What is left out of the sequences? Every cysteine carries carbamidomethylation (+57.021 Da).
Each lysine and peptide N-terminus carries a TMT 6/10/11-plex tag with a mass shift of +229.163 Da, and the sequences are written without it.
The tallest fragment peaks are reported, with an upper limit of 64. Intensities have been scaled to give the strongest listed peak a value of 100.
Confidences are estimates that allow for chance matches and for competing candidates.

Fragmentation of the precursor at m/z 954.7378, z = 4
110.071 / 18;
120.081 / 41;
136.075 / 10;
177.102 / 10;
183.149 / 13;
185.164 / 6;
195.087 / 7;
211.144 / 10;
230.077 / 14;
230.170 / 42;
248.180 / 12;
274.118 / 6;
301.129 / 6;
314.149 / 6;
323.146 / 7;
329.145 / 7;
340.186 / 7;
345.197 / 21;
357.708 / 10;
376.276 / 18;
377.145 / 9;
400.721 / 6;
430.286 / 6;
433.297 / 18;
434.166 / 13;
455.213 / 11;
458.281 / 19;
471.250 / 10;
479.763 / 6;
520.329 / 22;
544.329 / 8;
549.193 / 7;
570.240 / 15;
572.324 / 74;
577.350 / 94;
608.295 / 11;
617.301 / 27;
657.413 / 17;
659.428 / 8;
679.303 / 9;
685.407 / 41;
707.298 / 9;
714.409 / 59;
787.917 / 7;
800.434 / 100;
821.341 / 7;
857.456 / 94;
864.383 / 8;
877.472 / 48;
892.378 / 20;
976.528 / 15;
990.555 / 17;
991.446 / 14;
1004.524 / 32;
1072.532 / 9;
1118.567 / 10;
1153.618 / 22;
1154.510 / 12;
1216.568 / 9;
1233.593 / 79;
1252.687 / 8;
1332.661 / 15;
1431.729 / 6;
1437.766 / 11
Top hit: DLNLDGFNDVVIGAPLEDDHGGAVYIYHGSGK
Est. probability: 0.99
Other contenders: -
Formula: C165[13C]8H261N41[15N]2O54 | Precursor error: +0.3 ppm | Matched intensity: 86% | Backbone bonds with an ion: 23 of 31 | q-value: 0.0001
Peak assignments: 110.071 (immonium H), 120.081 (immonium F), 136.075 (immonium Y), 183.149 (int PL-CO), 195.087 (int HG), 211.144 (int PL), 230.077 (int ND), 230.170 (whole tag), 301.129 (int YH), 323.146 (int HGGA), 329.145 (int NDV), 340.186 (int PLE), 345.197 (b1+), 357.708 (y5++), 376.276 (y1+), 377.145 (int FND), 430.286 (a2+), 433.297 (y2+), 434.166 (int DGFN), 455.213 (int PLED), 458.281 (b2+), 520.329 (y3+), 544.329 (a3+), 570.240 (int PLEDD), 572.324 (b3+), 577.350 (y4+), 657.413 (a4+), 685.407 (b4+), 707.298 (int PLEDDH), 714.409 (y5+), 787.917 (y13++), 800.434 (b5+), 857.456 (b6+), 877.472 (y6+), 976.528 (a7+), 990.555 (y7+), 1004.524 (b7+), 1072.532 (y18++), 1118.567 (b8+), 1153.618 (y8+), 1216.568 (b9-NH3+), 1233.593 (b9+), 1252.687 (y9+), 1332.661 (b10+), 1431.729 (b11+), 1437.766 (y12+)

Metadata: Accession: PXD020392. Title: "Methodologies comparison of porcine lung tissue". Origin (species): Sus scrofa domesticus. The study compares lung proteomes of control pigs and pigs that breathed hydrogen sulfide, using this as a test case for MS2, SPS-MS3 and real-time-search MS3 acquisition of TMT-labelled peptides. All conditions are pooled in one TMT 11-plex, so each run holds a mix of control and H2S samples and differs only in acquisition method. The protease here was trypsin. Data were collected with HCD fragmentation on Orbitrap Fusion Lumos.